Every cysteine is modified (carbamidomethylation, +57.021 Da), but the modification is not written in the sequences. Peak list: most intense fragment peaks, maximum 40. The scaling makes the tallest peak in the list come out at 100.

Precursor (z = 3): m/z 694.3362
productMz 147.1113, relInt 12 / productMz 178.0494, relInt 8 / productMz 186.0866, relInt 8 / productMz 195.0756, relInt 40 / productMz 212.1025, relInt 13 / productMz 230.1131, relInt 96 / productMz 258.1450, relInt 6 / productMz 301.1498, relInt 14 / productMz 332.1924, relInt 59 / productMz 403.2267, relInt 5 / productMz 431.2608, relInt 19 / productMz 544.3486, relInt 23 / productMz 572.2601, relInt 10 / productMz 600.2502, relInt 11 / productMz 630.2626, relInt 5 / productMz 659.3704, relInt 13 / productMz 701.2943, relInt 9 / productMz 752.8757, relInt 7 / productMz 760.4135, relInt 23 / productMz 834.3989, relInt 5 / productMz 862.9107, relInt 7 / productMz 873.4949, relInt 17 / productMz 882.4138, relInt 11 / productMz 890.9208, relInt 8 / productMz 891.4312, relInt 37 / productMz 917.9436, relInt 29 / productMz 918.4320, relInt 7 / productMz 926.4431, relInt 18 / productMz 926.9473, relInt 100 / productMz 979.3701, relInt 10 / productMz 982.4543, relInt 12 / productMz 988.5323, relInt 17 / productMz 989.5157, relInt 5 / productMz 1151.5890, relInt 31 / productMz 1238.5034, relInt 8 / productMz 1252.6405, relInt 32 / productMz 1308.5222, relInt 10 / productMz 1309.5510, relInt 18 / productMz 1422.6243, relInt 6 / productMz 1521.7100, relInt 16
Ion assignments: y1 +K = 147.1113, y3 +GQ = 332.1924, y4 +V = 431.2608, y5 +L = 544.3486, y6 +D = 659.3704, y7 +T = 760.4135, y8 +I = 873.4949, y9 +D = 988.5323, y10 +Y = 1151.5890, y11 +T = 1252.6405, y17 2+ = 890.9208, y18 2+ +A = 926.4431, b2 +TQ = 230.1131, b3 +A = 301.1498, b14 = 1422.6243, y2-NH3 = 258.1450, y17-NH3 2+ = 882.4138, b2-H2O = 212.1025, int(GQ) = 186.0866
Candidates, best first:
1) TQAGGYGGHTYDITDLVGQK	99%
Calculated monoisotopic mass: 2079.9861 Da
Precursor mass error: +0.3 ppm
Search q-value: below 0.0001
Protein: Exo-1,4-beta-D-glucosaminidase (SMACR_05835, A0A8S8ZJT7)
Protein positions: 151-170
Neutral mass: 2079.987 Da

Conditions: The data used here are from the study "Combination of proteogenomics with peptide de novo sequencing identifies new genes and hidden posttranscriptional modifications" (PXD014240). Species sampled: Sordaria macrospora. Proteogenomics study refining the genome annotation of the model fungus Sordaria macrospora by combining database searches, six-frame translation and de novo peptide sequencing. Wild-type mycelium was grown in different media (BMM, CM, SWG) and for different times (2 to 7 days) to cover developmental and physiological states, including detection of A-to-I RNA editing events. Conditions of this sample: strain: R19027 (wild type); genotype: wild type; genome: PRJNA391581; material: mycelium; time: 7 days; medium: BMM liquid medium; method: trypsin digestion, pH 8. Enzymatic digestion was performed using trypsin.